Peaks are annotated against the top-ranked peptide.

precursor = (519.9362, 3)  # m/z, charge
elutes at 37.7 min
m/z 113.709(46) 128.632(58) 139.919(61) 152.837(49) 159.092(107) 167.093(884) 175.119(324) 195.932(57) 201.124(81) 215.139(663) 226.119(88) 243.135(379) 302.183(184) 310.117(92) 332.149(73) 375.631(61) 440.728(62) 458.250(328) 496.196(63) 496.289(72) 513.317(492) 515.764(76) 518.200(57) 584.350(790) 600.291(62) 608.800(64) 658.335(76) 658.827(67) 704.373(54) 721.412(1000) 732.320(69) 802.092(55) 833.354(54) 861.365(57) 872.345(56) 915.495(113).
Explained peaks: Imm-W = 159.09, y1 = 175.12, a2 = 215.14, PQ internal = 226.12, b2 = 243.14, DH[Carbamidomethyl] internal = 310.12, H[Carbamidomethyl]H internal = 332.15, y7++ = 458.25, WDH[Carbamidomethyl] internal = 496.20, y4-NH3 = 496.29, y4 = 513.32, y8++ = 515.76, y5 = 584.35, y9-NH3++ = 600.29, y9++ = 608.80, y10++ = 658.34, y6 = 721.41, y7 = 915.50
Top candidate: IEVWDH[Carbamidomethyl]HAPQLR
Confidence in the match: probable, 90%
Competing matches: n/a
Monoisotopic mass: 1556.7848 Da | Mass error: +1.3 ppm | Explained intensity: 71% | Residues the ladder does not order: I1-E2, P9-L11

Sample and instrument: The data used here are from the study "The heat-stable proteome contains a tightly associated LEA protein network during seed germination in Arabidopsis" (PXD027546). organism=Arabidopsis thaliana. Sample details: strain: Col-0; genotype: wild type; extract: heat-stable protein fraction. The digesting enzyme was trypsin. Fragmentation: HCD; instrument: Q Exactive HF.